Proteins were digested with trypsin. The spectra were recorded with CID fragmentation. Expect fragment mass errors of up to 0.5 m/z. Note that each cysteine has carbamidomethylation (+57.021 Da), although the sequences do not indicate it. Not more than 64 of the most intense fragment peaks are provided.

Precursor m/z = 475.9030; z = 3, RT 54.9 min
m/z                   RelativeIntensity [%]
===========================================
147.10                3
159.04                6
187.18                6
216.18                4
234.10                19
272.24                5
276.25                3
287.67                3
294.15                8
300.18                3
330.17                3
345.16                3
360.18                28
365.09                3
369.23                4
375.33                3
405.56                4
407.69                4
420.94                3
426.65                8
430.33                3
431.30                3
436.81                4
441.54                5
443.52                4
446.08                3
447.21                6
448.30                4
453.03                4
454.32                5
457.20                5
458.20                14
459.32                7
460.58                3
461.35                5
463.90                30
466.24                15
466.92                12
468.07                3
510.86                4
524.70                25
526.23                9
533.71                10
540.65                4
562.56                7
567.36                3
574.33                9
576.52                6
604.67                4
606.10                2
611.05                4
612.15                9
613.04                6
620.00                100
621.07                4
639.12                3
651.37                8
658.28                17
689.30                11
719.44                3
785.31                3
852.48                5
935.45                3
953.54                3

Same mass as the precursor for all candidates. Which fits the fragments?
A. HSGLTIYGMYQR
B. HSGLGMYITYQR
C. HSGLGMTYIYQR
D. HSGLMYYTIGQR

Answer D: HSGLMYYTIGQR.

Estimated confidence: 99%
Ion assignments:
360.18  y3
574.33  y5
369.23  y6++
526.23  b5
689.30  b6
345.16  b6++
852.48  b7
426.65  b7++
953.54  b8
533.71  b9++
524.70  b9-H2O++